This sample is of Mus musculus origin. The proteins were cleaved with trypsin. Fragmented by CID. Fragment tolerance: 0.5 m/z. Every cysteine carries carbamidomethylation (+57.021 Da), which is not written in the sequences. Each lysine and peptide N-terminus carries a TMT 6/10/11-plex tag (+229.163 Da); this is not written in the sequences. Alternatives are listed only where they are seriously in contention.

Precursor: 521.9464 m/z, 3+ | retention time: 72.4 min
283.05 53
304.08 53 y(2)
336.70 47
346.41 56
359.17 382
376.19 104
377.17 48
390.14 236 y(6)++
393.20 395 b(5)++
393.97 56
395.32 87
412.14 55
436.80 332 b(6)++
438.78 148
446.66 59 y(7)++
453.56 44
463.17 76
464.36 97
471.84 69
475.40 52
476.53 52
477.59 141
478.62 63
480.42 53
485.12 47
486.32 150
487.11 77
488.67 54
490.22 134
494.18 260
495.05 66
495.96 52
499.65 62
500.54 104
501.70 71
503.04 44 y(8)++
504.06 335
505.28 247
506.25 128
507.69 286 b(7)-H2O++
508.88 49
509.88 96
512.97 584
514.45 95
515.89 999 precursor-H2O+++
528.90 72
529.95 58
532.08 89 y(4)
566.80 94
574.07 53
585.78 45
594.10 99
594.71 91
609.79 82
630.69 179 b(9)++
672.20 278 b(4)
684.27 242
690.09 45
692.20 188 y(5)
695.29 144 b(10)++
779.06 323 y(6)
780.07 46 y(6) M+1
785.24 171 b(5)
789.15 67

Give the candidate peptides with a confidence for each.
SLELLSCDLER - 0.99

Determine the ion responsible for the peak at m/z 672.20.
m/z 672.20 is assigned as b(4), that is, the first 4 residues (SLEL), charge 1+.

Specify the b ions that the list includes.
b4, b5, b6, b9 and b10.

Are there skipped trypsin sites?
None were missed.